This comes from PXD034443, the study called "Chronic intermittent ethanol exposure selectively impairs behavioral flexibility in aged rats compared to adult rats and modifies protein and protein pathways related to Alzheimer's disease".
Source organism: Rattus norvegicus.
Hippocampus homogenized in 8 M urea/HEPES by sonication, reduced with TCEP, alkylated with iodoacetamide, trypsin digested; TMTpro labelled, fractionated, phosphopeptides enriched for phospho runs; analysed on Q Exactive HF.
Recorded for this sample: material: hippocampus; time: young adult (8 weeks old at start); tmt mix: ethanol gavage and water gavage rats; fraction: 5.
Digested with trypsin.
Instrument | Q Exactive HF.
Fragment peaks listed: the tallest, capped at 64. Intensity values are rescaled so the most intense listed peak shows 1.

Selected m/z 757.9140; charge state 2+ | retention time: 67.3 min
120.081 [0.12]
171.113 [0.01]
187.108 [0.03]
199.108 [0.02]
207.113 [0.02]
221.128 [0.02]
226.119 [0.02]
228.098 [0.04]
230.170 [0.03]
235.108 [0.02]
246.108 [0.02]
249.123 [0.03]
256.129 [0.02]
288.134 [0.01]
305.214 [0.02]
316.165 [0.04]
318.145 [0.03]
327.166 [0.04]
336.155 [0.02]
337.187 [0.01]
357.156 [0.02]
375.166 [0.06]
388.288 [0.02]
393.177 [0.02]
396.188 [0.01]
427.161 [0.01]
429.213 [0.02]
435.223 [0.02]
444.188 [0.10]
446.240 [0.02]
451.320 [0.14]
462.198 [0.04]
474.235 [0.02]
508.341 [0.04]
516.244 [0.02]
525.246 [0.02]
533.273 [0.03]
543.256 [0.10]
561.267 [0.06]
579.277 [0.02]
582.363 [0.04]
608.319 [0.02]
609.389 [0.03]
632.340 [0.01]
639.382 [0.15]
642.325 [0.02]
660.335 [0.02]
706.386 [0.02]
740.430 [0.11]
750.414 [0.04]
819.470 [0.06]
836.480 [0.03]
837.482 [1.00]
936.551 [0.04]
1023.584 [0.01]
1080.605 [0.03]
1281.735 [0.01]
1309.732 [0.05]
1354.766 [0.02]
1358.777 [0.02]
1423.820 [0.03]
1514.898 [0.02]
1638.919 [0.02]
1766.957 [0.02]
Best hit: VSFTGSVPTGMK(tmtpro) (confidence 99%)
PTMs: a TMTpro tag on K12 | Error: -0.0 ppm | Explained intensity: 69% | Bonds covered: 9 of 11 | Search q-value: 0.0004 | Protein: 4-trimethylaminobutyraldehyde dehydrogenase (Aldh9a1, Q9JLJ3) | Protein's organism: Rattus norvegicus | Measured neutral mass: 1513.813 Da
Peaks accounted for: imm(F) at 120.081; internal PT-28 at 171.113; b2 at 187.108; internal PT at 199.108; internal SF-28 at 207.113; internal FT-28 at 221.128; internal TGS-18 at 228.098; internal SF at 235.108; internal TGS at 246.108; internal FT at 249.123; internal PTG at 256.129; whole tag at 305.214; b3-18 at 316.165; internal SFT-18 at 318.145; internal SFT at 336.155; internal SFTG at 393.177; b4 at 435.223; y1 at 451.320; b5-18 at 474.235; b6-18 at 561.267; b6 at 579.277; y2 at 582.363; y3 at 639.382; b7-18 at 660.335; y4 at 740.430; y5-18 at 819.470; y5 at 837.482; y6 at 936.551; y7 at 1023.584; y8 at 1080.605